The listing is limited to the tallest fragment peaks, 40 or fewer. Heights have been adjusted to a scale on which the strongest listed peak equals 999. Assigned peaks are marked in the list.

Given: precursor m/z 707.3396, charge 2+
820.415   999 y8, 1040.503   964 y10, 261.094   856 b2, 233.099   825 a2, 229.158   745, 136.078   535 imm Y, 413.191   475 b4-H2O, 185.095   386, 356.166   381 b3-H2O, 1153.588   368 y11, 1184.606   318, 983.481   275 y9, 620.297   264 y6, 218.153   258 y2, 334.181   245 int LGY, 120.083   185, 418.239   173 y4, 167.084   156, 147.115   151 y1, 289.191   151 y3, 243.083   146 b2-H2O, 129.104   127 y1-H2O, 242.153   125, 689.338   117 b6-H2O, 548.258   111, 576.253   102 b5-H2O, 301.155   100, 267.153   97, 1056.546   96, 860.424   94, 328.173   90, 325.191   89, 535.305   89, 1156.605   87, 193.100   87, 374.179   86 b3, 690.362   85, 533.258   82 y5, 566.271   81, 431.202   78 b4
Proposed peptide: EMLGYLSSDEAAK (very strong, 99%)
Chemical formula: C60H96N14O23S; Share of listed intensity explained: 72%; Cleavages seen: 10 of 12; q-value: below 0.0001; Taxon: Leuconostoc gelidum; Precursor neutral mass: 1412.665 Da

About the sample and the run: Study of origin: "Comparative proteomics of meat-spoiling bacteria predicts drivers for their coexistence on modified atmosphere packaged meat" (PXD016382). Recorded for this sample: material: bacterial cells; medium: meat simulation medium; time: exponential growth phase. The peptides result from digestion with trypsin. Instrument: Q Exactive HF-X; fragmentation: HCD.